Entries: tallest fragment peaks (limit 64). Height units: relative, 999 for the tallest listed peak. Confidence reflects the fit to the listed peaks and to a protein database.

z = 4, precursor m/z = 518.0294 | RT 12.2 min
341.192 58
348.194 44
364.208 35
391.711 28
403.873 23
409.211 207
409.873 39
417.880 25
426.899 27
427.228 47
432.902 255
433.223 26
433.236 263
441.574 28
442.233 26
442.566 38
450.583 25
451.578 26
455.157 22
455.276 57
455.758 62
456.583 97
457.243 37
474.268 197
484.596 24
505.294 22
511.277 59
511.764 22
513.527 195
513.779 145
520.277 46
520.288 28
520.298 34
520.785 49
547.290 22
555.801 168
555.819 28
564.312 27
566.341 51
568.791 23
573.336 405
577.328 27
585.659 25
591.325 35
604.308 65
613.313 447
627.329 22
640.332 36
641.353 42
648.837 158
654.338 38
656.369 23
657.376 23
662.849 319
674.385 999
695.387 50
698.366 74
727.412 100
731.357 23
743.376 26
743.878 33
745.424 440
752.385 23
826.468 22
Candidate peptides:
1. RPSPKESKEADVATVRLGE (very strong)
Mods: none | Monoisotopic mass: 2068.0913 Da | Error: -1.3 ppm | Matched intensity: 75% | Backbone bonds with an ion: 13 of 18 | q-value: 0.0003 | Taxon: Mus musculus | Order not shown by the fragments: R1-S3, P4-K5, R16-G18
Peak assignments: 674.385 (y6+), 613.313 (b11++), 745.424 (y7+), 573.336 (y5+), 662.849 (b12++), 409.211 (b11+++), 474.268 (y4+), 513.527 (p-H2O++++), 555.801 (b10++), 513.779 (p-NH3++++), 727.412 (y7-H2O+), 698.366 (b13++), 604.308 (b11-H2O++), 455.758 (b8++), 511.277 (b9-H2O++), 341.192 (b3+), 566.341 (b5+), 695.387 (b6+), 520.277 (b9++), 348.194 (b6++), 641.353 (b18+++), 654.338 (b12-NH3++), 442.566 (b12+++ isotope), 457.243 (y4-NH3+), 364.208 (y7-H2O++), 743.878 (y14-NH3++), 391.711 (b7++), 442.233 (b12+++), 743.376 (y14-H2O++), 656.369 (y6-H2O+), 752.385 (y14++), 511.764 (b9-NH3++), 826.468 (y8-H2O+), 547.290 (b10-NH3++)

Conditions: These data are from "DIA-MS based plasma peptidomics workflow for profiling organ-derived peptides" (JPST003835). organism=Mus musculus. Conditions of this sample: material: hippocampus; extract: endogenous peptide extract. These peptides were analyzed without prior protease digestion. The instrument used was timsTOF HT.